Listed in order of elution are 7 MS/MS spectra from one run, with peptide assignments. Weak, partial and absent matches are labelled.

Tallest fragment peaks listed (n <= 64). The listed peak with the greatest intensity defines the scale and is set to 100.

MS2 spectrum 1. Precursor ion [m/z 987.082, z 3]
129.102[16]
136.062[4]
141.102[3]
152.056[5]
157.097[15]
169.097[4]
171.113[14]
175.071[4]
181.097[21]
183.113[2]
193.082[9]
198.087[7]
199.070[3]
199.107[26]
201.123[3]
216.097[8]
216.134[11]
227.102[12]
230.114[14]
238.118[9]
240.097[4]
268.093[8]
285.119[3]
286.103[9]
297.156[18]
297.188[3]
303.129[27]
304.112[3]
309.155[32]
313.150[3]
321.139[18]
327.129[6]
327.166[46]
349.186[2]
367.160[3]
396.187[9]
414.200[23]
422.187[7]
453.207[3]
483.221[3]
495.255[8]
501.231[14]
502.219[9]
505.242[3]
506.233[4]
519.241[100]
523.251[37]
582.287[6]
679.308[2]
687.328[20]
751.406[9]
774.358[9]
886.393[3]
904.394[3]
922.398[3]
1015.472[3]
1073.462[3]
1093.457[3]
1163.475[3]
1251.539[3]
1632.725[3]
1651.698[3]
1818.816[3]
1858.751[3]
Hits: {"GVGTPEPTNSAEEPEHAAN(deam)GS(ph)ASPAPTQSS with an M+1 precursor": "strong"}
Bond coverage: 7 of 29
Precursor neutral mass: 2958.224 Da (M+1 peak)
Fragment matches:
129.102: a2
141.102: PA-CO internal
157.097: b2
169.097: PA internal
171.113: TP-CO internal
175.071: y2-H2O
181.097: TP-H2O internal
193.082: y2
198.087: TN-H2O internal
199.107: TP internal
216.097: TN internal
227.102: PE internal
230.114: TQ internal
297.156: b4-H2O
303.129: y3-H2O
304.112: y3-NH3
309.155: PTQ-H2O internal
313.150: PTN internal
321.139: y3
327.166: PTQ internal
414.200: PTQS internal
422.187: y4
495.255: PAPTQ internal
501.231: y5-H2O
502.219: y5-NH3
506.233: PEHAA internal
519.241: y5
523.251: b6-H2O
582.287: PAPTQS internal
687.328: y7
774.358: y8
1251.539: b13-H2O

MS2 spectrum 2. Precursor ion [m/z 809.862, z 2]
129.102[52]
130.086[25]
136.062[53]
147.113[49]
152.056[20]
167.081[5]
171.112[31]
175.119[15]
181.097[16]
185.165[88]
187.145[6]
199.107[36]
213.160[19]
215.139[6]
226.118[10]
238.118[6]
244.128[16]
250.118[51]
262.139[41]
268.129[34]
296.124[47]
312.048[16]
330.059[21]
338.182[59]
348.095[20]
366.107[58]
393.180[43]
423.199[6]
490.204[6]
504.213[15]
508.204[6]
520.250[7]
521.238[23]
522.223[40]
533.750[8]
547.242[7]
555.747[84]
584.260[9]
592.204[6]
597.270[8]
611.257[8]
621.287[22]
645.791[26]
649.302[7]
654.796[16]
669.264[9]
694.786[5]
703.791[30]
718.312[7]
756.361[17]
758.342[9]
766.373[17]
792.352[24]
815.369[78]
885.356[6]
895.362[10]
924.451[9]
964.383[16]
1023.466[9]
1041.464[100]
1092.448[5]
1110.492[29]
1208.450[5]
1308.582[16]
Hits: {"LVPTS(ph)PEGHVEMDK": "very strong"}
Bond coverage: 10 of 13
Precursor neutral mass: 1617.709 Da
Fragment matches:
129.102: y1-H2O
130.086: y1-NH3
147.113: y1
171.112: PT-CO internal
181.097: PT-H2O internal
185.165: a2
199.107: PT internal
213.160: b2
244.128: y2-H2O
262.139: y2
348.095: PTS(ph)-H2O internal
366.107: PTS(ph) internal
393.180: y3
423.199: EGHV internal
504.213: y4-H2O
520.250: PEGHV internal
521.238: y9^2
522.223: y4
555.747: y10-H3PO4^2
592.204: PTS(ph)PE internal
621.287: y5
654.796: y12-H3PO4^2
694.786: y12-H2O^2
703.791: y12^2
758.342: y6
815.369: y7
1023.466: y9-H2O
1041.464: y9
1110.492: y10-H3PO4
1208.450: y10
1308.582: y12-H3PO4

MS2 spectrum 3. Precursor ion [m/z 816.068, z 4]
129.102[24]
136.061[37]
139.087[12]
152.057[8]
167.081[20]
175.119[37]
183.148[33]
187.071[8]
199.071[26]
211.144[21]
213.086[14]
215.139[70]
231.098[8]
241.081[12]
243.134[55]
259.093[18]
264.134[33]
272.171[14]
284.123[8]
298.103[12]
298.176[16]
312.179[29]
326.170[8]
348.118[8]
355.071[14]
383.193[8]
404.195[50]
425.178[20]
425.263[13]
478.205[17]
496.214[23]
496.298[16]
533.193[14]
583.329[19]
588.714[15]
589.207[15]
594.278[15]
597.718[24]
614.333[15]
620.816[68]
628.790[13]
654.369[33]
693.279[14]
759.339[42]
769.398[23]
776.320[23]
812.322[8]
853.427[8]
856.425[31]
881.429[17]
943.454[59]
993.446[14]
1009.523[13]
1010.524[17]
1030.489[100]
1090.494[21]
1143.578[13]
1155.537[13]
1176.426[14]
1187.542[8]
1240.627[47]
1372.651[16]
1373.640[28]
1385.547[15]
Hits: {"ESHAASNDS(ph)DS(ph)ELEDASDPLSSSDASALHR with an M+1 precursor": "weak", "ESHAASNDS(ph)DSELEDAS(ph)DPLSSSDASALHR with an M+1 precursor": "very weak", "ESHAASNDSDS(ph)ELEDAS(ph)DPLSSSDASALHR with an M+1 precursor": "very weak"}
Taxon: Mus musculus
Precursor neutral mass: 3260.243 Da (M+1 peak)
Fragment matches for the first candidate:
175.119: y1
199.071: b2-H2O
298.176: PLS internal
312.179: y2
326.170: DPL internal
425.178: b4
425.263: y3
478.205: b5-H2O
496.214: b5
496.298: y4
583.329: y5
620.816: y12^2
654.369: y6
769.398: y7
812.322: b8
856.425: y8
943.454: y9
1030.489: y10
1143.578: y11
1240.627: y12

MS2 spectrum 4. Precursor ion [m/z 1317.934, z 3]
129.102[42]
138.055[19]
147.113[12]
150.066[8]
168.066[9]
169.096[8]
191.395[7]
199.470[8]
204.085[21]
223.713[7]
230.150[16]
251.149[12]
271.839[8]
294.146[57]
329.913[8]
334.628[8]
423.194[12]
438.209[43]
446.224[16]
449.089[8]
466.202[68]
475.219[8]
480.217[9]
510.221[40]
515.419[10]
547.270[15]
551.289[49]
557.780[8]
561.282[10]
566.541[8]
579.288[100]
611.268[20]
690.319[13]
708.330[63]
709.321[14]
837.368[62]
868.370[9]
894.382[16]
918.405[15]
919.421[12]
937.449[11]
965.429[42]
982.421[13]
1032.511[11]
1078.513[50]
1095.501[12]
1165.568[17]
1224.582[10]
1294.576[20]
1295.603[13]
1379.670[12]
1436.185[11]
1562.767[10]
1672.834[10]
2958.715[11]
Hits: {"GVGDHLEEGALSEGPGVELLRVDS(ph)TEEINEQTSEM(ox)K with an M+1 precursor": "weak", "GVGDHLEEGALSEGPGVELLRVDST(ph)EEINEQTSEM(ox)K with an M+1 precursor": "very weak"}
Taxon: Mus musculus
Precursor neutral mass: 3950.780 Da (M+1 peak)
Fragment matches for the first candidate:
129.102: a2
147.113: y1
230.150: y2-CH4SO
251.149: HL internal
294.146: y2
423.194: y3
438.209: a5
446.224: y4-CH4SO
466.202: b5
510.221: y4
547.270: y5-CH4SO
551.289: a6
561.282: b6-H2O
579.288: b6
611.268: y5
690.319: b7-H2O
708.330: b7
837.368: b8
868.370: y7
894.382: b9
965.429: b10
982.421: y8
1078.513: b11
1095.501: y9
1165.568: b12
1294.576: b13
1379.670: b27-H3PO4^2
1436.185: b28-H3PO4^2

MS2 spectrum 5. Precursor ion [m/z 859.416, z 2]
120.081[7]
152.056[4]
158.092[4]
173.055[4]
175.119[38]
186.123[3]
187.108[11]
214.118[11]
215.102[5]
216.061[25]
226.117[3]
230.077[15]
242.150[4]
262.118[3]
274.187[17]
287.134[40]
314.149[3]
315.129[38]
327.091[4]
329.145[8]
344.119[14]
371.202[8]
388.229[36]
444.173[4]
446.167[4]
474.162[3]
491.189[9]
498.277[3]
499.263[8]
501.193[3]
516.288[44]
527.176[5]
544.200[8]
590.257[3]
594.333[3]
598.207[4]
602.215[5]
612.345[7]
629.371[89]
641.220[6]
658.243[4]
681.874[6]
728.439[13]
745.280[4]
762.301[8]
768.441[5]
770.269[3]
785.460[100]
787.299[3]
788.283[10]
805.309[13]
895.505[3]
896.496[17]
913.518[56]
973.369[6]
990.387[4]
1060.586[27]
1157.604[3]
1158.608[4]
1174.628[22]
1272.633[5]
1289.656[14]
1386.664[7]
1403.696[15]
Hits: {"(carb)-GDVNDNFQGVLQNVR": "moderate"}
Precursor neutral mass: 1716.817 Da
Fragment matches:
120.081: imm F
158.092: y1-NH3
175.119: y1
186.123: VN-CO internal
187.108: DV-CO internal
214.118: VN internal
215.102: DV internal
216.061: b2
230.077: ND internal
242.150: LQ internal
262.118: NF internal
274.187: y2
287.134: a3
315.129: b3
329.145: DVN internal
344.119: NDN internal
371.202: y3-NH3
388.229: y3
444.173: DVND internal
491.189: NDNF internal
498.277: y4-H2O
499.263: y4-NH3
516.288: y4
527.176: b5-NH3
544.200: b5
612.345: y5-NH3
629.371: y5
641.220: b6-NH3
658.243: b6
728.439: y6
768.441: y7-NH3
785.460: y7
787.299: b7-H2O
788.283: b7-NH3
805.309: b7
896.496: y8-NH3
913.518: y8
973.369: b9-NH3
990.387: b9
1060.586: y9
1157.604: y10-NH3
1158.608: y10-NH3 M+1
1174.628: y10
1272.633: y11-NH3
1289.656: y11
1386.664: y12-NH3
1403.696: y12

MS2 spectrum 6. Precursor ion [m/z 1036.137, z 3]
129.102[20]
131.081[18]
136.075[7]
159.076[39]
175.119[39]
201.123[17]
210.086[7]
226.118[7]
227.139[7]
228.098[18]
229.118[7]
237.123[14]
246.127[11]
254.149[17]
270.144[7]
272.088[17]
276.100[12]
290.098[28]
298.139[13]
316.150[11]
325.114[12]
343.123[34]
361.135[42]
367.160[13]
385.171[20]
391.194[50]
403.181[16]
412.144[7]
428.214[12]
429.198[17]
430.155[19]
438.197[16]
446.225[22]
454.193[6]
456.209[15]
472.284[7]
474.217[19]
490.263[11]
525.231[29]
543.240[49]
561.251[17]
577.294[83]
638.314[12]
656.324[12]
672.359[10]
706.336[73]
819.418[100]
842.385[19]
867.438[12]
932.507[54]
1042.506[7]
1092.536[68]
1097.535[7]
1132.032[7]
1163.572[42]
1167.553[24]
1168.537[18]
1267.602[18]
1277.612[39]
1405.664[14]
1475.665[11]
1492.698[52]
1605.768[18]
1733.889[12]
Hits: {"ASSDLSIAS(ph)SEEDKLSQNAC(cam)ILESVSER with an M+1 precursor": "moderate", "ASSDLSIASS(ph)EEDKLSQNAC(cam)ILESVSER with an M+1 precursor": "very weak"}
Taxon: Mus musculus
Precursor neutral mass: 3105.389 Da (M+1 peak)
Fragment matches for the first candidate:
131.081: a2
159.076: b2
175.119: y1
201.123: LS internal
228.098: b3-H2O
229.118: DL internal
237.123: y4-NH3^2
272.088: SSD-H2O internal
290.098: SSD internal
298.139: SDL-H2O internal
316.150: SDL internal
343.123: b4-H2O
361.135: b4
391.194: y3
403.181: SSDL internal
446.225: a5
456.209: b5-H2O
474.217: b5
490.263: y4
543.240: b6-H2O
561.251: b6
577.294: y5
656.324: b7-H2O
706.336: y6
819.418: y7
867.438: y15^2
932.507: y8
1092.536: y9
1132.032: y20-H3PO4^2
1163.572: y10
1167.553: y21-H3PO4^2
1267.602: y23-H3PO4^2
1277.612: y11
1405.664: y12
1475.665: y13-NH3
1492.698: y13
1733.889: y15

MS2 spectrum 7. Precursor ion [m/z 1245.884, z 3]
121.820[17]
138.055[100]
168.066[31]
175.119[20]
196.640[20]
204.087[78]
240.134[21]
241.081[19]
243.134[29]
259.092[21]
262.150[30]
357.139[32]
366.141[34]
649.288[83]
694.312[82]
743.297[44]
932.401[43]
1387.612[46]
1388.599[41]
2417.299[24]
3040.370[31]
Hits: {"LEEEGSPEPGPWEVASLGSQGIPGSDVDS(ph)VGGGSESR with an M+1 precursor": "weak"}
Precursor neutral mass: 3734.630 Da (M+1 peak)
Fragment matches:
175.119: y1
241.081: EE-H2O internal
243.134: b2
259.092: EE internal
262.150: y2
357.139: PGSD internal
649.288: y7
694.312: y15-H3PO4^2
743.297: y15^2
932.401: y10-H3PO4
1387.612: y15-H3PO4

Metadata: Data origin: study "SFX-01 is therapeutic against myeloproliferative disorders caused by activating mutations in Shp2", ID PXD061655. Species of origin: Mus musculus. The sample: material: CD11b+ myeloid bone marrow cells; genotype: Ptpn11 D61G heterozygous; time: 2 h; medium: serum-free medium; extract: TiO2-enriched phosphopeptides. Cleavage enzyme: trypsin. Acquisition was done on Q Exactive.